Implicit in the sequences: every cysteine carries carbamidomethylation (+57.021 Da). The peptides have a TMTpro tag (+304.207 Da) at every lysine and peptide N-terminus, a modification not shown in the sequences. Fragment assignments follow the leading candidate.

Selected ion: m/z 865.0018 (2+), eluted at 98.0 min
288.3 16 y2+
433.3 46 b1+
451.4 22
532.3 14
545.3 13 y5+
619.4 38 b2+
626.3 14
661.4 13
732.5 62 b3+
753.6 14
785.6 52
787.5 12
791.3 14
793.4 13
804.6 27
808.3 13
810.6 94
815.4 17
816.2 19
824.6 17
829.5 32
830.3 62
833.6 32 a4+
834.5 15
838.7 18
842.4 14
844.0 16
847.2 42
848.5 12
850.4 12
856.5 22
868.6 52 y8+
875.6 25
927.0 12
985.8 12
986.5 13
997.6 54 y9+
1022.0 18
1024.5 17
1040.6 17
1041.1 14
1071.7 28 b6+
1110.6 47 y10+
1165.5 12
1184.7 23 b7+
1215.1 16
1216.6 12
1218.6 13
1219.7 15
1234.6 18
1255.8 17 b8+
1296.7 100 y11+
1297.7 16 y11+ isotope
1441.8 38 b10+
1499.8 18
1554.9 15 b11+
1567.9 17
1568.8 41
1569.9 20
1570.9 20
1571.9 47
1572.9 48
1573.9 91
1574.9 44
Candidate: QWLEPLLAGEIR [very high, 99%]
Intensity explained: 34% | Backbone bonds with an ion: 9 of 11

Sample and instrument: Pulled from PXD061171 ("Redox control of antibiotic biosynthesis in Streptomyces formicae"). The origin of the sample is Streptomyces formicae. The proteins had been digested by trypsin. MS2 spectra: CID, acquired on Orbitrap Eclipse. Low-resolution MS/MS; allow 0.5 m/z on fragment masses.